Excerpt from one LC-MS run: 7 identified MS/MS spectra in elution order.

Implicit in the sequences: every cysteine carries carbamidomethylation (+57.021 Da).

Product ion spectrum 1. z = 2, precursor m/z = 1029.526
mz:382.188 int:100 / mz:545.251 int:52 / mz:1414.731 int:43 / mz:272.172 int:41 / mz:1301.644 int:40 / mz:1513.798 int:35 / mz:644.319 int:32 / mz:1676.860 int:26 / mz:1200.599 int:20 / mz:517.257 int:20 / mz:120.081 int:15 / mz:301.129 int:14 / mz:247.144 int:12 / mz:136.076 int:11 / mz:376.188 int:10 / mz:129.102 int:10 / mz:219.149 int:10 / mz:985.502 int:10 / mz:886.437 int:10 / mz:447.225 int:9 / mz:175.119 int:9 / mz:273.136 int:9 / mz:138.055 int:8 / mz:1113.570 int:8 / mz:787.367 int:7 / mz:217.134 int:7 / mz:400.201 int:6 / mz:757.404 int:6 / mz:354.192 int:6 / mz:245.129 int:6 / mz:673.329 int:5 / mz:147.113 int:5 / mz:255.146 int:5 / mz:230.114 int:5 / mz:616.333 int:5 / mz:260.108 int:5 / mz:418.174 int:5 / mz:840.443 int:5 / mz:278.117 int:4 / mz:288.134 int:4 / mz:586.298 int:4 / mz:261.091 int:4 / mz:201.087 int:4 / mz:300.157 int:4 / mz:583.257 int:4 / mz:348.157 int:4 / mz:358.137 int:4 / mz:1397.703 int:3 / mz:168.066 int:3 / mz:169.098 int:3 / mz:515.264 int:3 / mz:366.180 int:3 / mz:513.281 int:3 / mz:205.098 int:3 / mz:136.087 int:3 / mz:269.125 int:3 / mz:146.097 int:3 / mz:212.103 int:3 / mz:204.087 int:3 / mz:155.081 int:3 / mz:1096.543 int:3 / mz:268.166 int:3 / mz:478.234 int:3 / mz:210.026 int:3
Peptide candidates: {"[+26.0157]-FAHYVITSQVVNSANEPR": 0.90}
What each peak is:
  120.081 immonium F
  136.076 immonium Y
  146.097 a1+
  175.119 y1+
  217.134 a2+
  245.129 b2+
  255.146 y2-NH3+
  272.172 y2+
  273.136 int. HY-CO
  301.129 int. HY
  354.192 a3+
  382.188 b3+
  400.201 int. HYV
  513.281 int. HYVI
  517.257 a4+
  545.251 b4+
  586.298 y5+
  644.319 b5+
  673.329 y6+
  757.404 b6+
  787.367 y7+
  840.443 b7-H2O+
  886.437 y8+
  985.502 y9+
  1096.543 y10-NH3+
  1113.570 y10+
  1200.599 y11+
  1301.644 y12+
  1397.703 y13-NH3+
  1414.731 y13+
  1513.798 y14+
  1676.860 y15+

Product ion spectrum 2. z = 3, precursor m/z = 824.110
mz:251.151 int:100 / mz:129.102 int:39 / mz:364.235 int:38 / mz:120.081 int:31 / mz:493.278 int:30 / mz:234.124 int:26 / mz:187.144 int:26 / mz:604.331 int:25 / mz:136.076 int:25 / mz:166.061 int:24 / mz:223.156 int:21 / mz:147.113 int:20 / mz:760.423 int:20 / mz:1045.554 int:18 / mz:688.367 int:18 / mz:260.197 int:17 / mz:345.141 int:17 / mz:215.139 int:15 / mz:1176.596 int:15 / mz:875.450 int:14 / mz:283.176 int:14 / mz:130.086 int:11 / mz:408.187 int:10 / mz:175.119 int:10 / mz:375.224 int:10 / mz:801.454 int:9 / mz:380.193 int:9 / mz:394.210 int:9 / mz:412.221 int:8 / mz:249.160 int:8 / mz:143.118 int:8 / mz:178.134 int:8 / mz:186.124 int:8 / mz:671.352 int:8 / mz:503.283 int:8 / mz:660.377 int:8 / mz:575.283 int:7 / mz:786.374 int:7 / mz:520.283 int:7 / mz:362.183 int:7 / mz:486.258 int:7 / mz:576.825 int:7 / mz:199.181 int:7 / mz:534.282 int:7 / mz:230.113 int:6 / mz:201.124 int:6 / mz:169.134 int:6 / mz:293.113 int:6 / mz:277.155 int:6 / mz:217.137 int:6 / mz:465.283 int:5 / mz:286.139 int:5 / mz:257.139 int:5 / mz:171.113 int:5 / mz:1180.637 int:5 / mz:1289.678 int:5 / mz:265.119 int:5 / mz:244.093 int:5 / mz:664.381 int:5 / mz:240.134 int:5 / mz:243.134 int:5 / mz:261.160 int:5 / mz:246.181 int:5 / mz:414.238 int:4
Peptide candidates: {"LHLEPGKEYLIMGLDGVTQDLK via the M+1 peak": 0.99}
What each peak is:
  129.102 y1-H2O+
  130.086 y1-NH3+
  136.076 immonium Y
  143.118 int. GL-CO
  147.113 y1+
  171.113 int. GL
  186.124 int. GK
  201.124 int. VT
  215.139 int. LE-CO
  223.156 a2+
  230.113 int. TQ
  243.134 int. LE
  244.093 int. QD
  249.160 int. YL-CO
  251.151 b2+
  260.197 y2+
  265.119 int. EY-CO
  277.155 int. YL
  283.176 int. PGK
  286.139 int. GLD
  293.113 int. EY
  345.141 int. TQD
  362.183 int. HLE-H2O
  364.235 b3+
  375.224 y3+
  380.193 int. HLE
  412.221 int. EPGK
  465.283 a4+
  486.258 y4-NH3+
  493.278 b4+
  503.283 y4+
  534.282 b9++
  575.283 int. PGKEY
  604.331 y5+
  688.367 int. PGKEYL
  760.423 y7+
  875.450 y8+
  1045.554 y10+
  1176.596 y11+
  1180.637 b10+
  1289.678 y12+

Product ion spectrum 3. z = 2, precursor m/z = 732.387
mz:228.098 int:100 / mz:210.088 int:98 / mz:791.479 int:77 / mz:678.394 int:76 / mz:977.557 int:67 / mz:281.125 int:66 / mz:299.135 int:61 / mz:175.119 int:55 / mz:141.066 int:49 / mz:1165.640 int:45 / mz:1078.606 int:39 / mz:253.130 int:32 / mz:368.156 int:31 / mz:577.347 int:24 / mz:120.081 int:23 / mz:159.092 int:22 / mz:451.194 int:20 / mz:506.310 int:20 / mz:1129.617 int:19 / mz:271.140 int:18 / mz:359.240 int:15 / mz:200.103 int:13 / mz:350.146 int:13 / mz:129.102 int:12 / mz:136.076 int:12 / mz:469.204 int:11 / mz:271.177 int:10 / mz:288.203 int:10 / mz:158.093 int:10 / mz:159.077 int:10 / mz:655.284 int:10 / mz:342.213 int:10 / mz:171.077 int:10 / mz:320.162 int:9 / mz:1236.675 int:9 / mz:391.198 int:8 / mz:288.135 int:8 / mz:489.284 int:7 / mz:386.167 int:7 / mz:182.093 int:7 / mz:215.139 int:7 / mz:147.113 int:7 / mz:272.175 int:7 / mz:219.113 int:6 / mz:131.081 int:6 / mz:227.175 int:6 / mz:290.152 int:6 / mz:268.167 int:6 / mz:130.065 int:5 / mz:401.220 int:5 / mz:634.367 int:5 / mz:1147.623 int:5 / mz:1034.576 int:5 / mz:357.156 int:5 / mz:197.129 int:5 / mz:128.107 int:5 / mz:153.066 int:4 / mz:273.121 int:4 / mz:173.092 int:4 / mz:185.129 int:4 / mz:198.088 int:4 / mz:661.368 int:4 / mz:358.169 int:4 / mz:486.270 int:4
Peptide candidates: {"[+26.0157]-GGSASTWLTAFALR": 0.90}
What each peak is:
  120.081 immonium F
  131.081 int. SA-CO
  141.066 b2+
  158.093 y1-NH3+
  159.077 int. SA
  159.092 immonium W
  173.092 int. TA
  175.119 y1+
  185.129 int. AL
  197.129 int. LT-H2O
  200.103 a3+
  210.088 b3-H2O+
  215.139 int. LT
  219.113 int. AF
  228.098 b3+
  271.140 a4+
  271.177 y2-NH3+
  281.125 b4-H2O+
  288.135 int. TW
  288.203 y2+
  290.152 int. AFA
  299.135 b4+
  320.162 int. TAF
  342.213 y3-NH3+
  358.169 a5+
  359.240 y3+
  368.156 b5-H2O+
  386.167 b5+
  391.198 int. TAFA
  401.220 int. TWL
  469.204 b6-H2O+
  489.284 y8++
  506.310 y4+
  577.347 y5+
  655.284 b7-H2O+
  661.368 y6-NH3+
  678.394 y6+
  791.479 y7+
  977.557 y8+
  1078.606 y9+
  1147.623 y10-H2O+
  1165.640 y10+
  1236.675 y11+

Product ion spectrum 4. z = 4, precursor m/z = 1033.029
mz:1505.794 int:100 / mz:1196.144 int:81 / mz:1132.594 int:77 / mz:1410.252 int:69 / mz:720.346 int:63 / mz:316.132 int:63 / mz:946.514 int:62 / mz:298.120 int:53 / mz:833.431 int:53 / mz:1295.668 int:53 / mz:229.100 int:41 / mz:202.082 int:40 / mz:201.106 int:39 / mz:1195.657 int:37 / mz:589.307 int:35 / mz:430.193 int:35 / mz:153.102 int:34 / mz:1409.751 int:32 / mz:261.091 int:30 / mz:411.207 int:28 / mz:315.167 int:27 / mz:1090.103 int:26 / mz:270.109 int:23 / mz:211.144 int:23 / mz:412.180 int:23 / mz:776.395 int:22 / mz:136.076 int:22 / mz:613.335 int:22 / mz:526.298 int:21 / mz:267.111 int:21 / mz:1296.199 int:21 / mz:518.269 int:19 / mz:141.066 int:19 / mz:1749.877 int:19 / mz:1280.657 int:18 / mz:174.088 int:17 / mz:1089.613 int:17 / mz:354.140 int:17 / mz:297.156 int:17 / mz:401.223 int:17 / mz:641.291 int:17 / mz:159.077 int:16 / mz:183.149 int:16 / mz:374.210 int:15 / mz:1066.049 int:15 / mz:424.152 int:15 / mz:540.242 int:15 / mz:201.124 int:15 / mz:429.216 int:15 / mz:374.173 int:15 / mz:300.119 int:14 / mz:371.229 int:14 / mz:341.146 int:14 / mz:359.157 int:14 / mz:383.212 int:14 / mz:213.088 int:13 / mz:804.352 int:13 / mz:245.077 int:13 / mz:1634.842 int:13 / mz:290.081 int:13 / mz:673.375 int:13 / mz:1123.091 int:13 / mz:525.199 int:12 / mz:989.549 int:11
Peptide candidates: {"GTEAAGATYMEIIPMSLPDSITLDRPFLFVIYSHEIK via the M+3 peak": 0.90}
What each peak is:
  136.076 immonium Y
  141.066 b2-H2O+
  159.077 b2+
  270.109 b3-H2O+
  300.119 int. PDS
  316.132 int. PMS
  341.146 b4-H2O+
  354.140 int. SHE
  359.157 b4+
  371.229 y3-H2O+
  374.173 int. MEI
  412.180 b5-H2O+
  429.216 int. IPMS
  430.193 b5+
  525.199 int. TYME
  526.298 y4+
  540.242 b7-H2O+
  613.335 y5+
  641.291 b8-H2O+
  776.395 y6+
  804.352 b9-H2O+
  989.549 y16++
  1089.613 y18++
  1195.657 y20++
  1409.751 y24++
  1410.252 y24++ isotope

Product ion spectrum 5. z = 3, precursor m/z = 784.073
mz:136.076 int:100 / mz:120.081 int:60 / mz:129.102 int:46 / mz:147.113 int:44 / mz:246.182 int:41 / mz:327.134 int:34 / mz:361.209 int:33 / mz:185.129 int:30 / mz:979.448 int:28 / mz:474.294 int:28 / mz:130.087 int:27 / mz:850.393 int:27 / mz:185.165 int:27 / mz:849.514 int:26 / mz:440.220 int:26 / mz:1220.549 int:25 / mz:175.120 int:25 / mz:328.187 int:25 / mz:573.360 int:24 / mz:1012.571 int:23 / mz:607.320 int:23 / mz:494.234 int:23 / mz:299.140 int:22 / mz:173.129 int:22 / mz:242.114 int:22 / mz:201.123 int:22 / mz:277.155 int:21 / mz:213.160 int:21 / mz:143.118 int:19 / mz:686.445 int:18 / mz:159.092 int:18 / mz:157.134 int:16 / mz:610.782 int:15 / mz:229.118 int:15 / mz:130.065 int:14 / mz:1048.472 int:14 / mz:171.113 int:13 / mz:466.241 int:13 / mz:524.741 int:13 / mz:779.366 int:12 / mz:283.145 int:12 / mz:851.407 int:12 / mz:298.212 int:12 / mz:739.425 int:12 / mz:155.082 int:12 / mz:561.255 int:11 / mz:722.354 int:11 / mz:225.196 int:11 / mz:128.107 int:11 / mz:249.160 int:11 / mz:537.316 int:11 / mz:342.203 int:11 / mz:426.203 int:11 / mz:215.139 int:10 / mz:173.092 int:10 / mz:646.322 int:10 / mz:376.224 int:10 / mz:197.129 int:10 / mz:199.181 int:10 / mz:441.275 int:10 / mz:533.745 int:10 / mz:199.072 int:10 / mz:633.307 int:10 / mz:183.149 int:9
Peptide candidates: {"VADAHLDGAESATVYYLVLDVK via the M+1 peak": 0.99}
What each peak is:
  129.102 y1-H2O+
  130.087 y1-NH3+
  136.076 immonium Y
  143.118 a2+
  147.113 y1+
  155.082 int. AT-H2O
  171.113 b2+
  173.092 int. AT
  173.129 int. TV-CO
  185.165 int. LV-CO
  201.123 int. TV
  213.160 int. LV
  229.118 int. LD
  246.182 y2+
  249.160 int. YL-CO
  277.155 int. YL
  299.140 int. YY-CO
  327.134 int. YY
  328.187 int. VLD
  361.209 y3+
  376.224 int. YLV
  426.203 int. VYY
  440.220 int. YYL
  466.241 a5+
  474.294 y4+
  494.234 b5+
  524.741 b11-H2O++
  533.745 b11++
  573.360 y5+
  607.320 b6+
  610.782 b13-H2O++
  686.445 y6+
  722.354 b7+
  779.366 b8+
  849.514 y7+
  979.448 b10+
  1012.571 y8+
  1048.472 b11-H2O+
  1220.549 b13-H2O+

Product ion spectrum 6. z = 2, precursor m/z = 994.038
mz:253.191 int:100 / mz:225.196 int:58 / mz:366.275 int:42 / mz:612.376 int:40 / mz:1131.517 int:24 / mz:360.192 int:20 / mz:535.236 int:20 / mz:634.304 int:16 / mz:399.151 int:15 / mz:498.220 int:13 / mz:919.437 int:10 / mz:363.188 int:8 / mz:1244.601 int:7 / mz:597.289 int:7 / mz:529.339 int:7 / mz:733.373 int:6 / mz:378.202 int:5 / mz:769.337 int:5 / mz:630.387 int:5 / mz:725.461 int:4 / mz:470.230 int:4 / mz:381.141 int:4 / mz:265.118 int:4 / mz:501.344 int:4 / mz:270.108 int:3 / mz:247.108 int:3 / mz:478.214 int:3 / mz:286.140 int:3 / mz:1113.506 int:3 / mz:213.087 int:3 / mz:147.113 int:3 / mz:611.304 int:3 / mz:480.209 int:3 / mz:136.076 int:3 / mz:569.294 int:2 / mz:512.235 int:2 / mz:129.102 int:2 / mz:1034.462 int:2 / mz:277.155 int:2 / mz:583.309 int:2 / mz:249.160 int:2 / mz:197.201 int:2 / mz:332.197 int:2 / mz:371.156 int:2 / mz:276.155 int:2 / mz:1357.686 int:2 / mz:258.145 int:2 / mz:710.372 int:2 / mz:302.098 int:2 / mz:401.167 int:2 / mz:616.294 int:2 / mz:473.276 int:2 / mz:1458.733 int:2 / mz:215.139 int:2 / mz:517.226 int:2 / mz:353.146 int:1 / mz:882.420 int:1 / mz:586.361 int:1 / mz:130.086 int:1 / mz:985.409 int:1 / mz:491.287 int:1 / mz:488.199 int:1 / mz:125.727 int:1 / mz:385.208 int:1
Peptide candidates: {"[+26.0157]-LLIYTILPDGEVVGDSEK": 0.90}
What each peak is:
  129.102 y1-H2O+
  130.086 y1-NH3+
  136.076 immonium Y
  147.113 y1+
  213.087 int. PD
  215.139 int. TI
  225.196 a2+
  247.108 int. YT-H2O
  249.160 int. IY-CO
  253.191 b2+
  258.145 y2-H2O+
  265.118 int. YT
  270.108 int. PDG
  276.155 y2+
  277.155 int. IY
  286.140 int. GEV
  302.098 int. DGE
  360.192 int. IYT-H2O
  363.188 y3+
  366.275 b3+
  378.202 int. IYT
  385.208 int. GEVV
  399.151 int. PDGE
  401.167 int. DGEV
  478.214 y4+
  491.287 int. LIYT
  498.220 int. PDGEV
  501.344 a4+
  517.226 y5-H2O+
  529.339 b4+
  535.236 y5+
  597.289 int. PDGEVV
  612.376 b5-H2O+
  616.294 y6-H2O+
  630.387 b5+
  634.304 y6+
  725.461 b6-H2O+
  733.373 y7+
  919.437 y9+
  1034.462 y10+
  1113.506 y11-H2O+
  1131.517 y11+
  1244.601 y12+
  1357.686 y13+
  1458.733 y14+

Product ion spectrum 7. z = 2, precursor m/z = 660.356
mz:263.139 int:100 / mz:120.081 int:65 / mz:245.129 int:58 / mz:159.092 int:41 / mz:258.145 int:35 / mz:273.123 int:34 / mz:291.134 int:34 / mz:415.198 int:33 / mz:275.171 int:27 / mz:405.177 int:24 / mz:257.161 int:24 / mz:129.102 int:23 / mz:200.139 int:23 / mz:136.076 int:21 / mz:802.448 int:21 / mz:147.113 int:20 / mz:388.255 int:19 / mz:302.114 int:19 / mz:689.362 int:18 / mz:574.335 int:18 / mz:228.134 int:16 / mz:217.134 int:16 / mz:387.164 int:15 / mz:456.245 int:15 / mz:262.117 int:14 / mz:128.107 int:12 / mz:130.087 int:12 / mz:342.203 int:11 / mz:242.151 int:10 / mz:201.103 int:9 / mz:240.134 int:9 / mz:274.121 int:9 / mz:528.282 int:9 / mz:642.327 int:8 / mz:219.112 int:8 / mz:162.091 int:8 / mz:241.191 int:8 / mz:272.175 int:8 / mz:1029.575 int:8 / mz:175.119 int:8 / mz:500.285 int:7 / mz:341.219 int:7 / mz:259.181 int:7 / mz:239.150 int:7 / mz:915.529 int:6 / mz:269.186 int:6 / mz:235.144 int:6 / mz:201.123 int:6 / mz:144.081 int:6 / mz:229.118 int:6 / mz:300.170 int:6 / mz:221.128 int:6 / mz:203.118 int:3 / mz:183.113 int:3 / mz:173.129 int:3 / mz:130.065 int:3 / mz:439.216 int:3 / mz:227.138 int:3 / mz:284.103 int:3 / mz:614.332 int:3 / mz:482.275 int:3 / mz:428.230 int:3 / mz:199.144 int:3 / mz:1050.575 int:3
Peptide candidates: {"[+42.0106]-TFNILDWIQK": 0.85}
What each peak is:
  120.081 immonium F
  129.102 y1-H2O+
  130.087 y1-NH3+
  147.113 y1+
  159.092 immonium W
  200.139 int. NI-CO
  201.123 int. LD-CO
  228.134 int. NI
  229.118 int. LD
  242.151 int. IQ
  257.161 y2-H2O+
  258.145 y2-NH3+
  262.117 int. FN
  263.139 a2+
  272.175 int. WI-CO
  273.123 b2-H2O+
  274.121 int. DW-CO
  275.171 y2+
  291.134 b2+
  300.170 int. WI
  302.114 int. DW
  341.219 int. NIL
  342.203 int. ILD
  387.164 b3-H2O+
  388.255 y3+
  405.177 b3+
  415.198 int. LDW
  428.230 int. WIQ
  456.245 int. NILD
  528.282 int. ILDW
  574.335 y4+
  689.362 y5+
  802.448 y6+
  915.529 y7+
  1029.575 y8+

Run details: Peptides were produced with trypsin as the protease. Instrument: Q Exactive (fragmentation by HCD).